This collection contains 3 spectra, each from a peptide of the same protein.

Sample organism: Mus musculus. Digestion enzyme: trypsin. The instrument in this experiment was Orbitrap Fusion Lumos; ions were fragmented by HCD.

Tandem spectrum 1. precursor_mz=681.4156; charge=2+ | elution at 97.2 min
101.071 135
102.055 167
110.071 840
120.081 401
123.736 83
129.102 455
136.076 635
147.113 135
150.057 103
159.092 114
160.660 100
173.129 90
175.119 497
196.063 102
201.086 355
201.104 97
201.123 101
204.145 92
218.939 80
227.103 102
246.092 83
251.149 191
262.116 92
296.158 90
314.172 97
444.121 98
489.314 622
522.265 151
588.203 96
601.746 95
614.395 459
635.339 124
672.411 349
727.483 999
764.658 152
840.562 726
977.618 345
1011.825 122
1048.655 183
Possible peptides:
#1 EAIAHLLGVALVR (confidence 0.99)
Peak identities: a1 at 102.055, imm H at 110.071, y1 at 175.119, b2 at 201.086, HL internal at 251.149, b3-H2O at 296.158, b3 at 314.172, y9++ at 489.314, b5 at 522.265, y6 at 614.395, b6 at 635.339, prec-H2O++ at 672.411, y7 at 727.483, y8 at 840.562, y9 at 977.618, y10 at 1048.655

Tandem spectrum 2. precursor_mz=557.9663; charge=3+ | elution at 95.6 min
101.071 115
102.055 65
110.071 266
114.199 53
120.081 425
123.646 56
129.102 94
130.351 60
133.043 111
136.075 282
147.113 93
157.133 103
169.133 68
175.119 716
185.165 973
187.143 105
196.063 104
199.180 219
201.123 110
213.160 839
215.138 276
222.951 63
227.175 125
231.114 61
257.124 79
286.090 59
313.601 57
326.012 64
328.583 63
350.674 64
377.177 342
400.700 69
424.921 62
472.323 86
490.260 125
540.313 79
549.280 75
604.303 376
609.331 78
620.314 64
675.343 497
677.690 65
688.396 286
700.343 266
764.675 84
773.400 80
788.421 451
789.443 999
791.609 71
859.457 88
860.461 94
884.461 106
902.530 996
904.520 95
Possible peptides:
#1 LAQQVC(cam)LAIANISDR (confidence 0.99)
Peak identities: imm Q at 101.071, imm C(cam) at 133.043, a2 at 157.133, y1 at 175.119, y3 at 377.177, y4 at 490.260, b5 at 540.313, y5 at 604.303, y6 at 675.343, b6 at 700.343, y7 at 788.421, y8 at 859.457, y8 iso1 at 860.461, b8 at 884.461
Further peaks fit a co-eluting peptide: VLITTDLLAR, charge 2, m/z 557.84; its peaks: b2 at 213.160, y4 at 472.323, y6 at 688.396, y7 at 789.443, y8 at 902.530

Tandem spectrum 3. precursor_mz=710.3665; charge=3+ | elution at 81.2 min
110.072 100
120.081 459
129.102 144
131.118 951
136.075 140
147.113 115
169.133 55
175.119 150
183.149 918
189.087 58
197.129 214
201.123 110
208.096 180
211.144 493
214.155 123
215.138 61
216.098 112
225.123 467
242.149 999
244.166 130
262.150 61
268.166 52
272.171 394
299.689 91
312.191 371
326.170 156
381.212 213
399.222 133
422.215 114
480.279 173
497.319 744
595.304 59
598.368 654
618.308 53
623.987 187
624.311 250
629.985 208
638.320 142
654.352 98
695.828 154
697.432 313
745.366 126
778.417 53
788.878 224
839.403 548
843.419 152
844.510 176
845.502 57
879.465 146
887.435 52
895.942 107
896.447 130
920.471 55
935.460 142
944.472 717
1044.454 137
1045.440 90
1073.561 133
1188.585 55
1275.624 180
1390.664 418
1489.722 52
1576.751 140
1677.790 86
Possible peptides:
#1 LQPLTSVDSDNDFVTPKPR (confidence 0.99)
Peak identities: imm F at 120.081, y1 at 175.119, PL-CO internal at 183.149, TS internal at 189.087, LT-H2O internal at 197.129, VT internal at 201.123, PL internal at 211.144, a2 at 214.155, LT internal at 215.138, b2-NH3 at 225.123, b2 at 242.149, y2 at 272.171, y5++ at 299.689, PLT internal at 312.191, PLTS internal at 399.222, y4 at 497.319, y5 at 598.368, y17+++ at 629.985, y11++ at 638.320, y12++ at 695.828, y6 at 697.432, y13++ at 745.366, y14++ at 788.878, y15++ at 839.403, y7 at 844.510, y16-NH3++ at 887.435, y16++ at 895.942, y16++ iso1 at 896.447, b17-H2O++ at 920.471, y17-H2O++ at 935.460, y17++ at 944.472, y9 at 1073.561, y10 at 1188.585, y11 at 1275.624, y12 at 1390.664, y13 at 1489.722, y14 at 1576.751, y15 at 1677.790

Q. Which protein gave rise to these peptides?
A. Condensin complex subunit 1 (Ncapd2, Q8K2Z4).

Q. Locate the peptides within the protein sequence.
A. EAIAHLLGVALVR (221-233), LAQQVCLAIANISDR (801-815), LQPLTSVDSDNDFVTPKPR (1315-1333).

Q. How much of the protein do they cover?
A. Of 1392 residues, they cover 47 (3%).